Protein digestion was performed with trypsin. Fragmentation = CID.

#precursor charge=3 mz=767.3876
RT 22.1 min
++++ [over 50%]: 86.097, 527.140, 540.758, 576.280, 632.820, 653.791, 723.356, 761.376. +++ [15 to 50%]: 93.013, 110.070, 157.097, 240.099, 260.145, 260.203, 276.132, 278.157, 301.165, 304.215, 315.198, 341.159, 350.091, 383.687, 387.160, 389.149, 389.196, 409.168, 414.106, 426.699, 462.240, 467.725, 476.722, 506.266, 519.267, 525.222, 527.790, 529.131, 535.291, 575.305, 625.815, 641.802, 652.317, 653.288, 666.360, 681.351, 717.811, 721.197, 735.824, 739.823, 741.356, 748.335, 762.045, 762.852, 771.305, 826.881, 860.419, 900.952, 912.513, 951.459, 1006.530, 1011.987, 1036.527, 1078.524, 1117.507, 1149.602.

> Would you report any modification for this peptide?
The answer is no.

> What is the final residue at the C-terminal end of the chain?
Lysine (K)

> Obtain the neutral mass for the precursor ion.
2299.141 Da, calculated as (m/z − 1.00728) × 3.

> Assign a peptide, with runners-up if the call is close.
SGNQHKAEVEAIMEQLKEMK
ID confidence: 99%

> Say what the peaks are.
imm L/I: 86.097
imm H: 110.070
y2-H2O: 260.145
y2: 278.157
b4: 387.160
internal MEQ: 389.149
b8(2+): 426.699
b9-NH3(2+): 467.725
y4: 535.291
b10(2+): 540.758
y9(2+): 575.305
b11(2+): 576.280
b12(2+): 632.820
b6: 652.317
y17(3+): 681.351
b7: 723.356
parent-H2O(3+): 761.376
b14(2+): 762.852
b15(2+): 826.881
b9: 951.459
b18(2+): 1011.987
y8: 1036.527
y9: 1149.602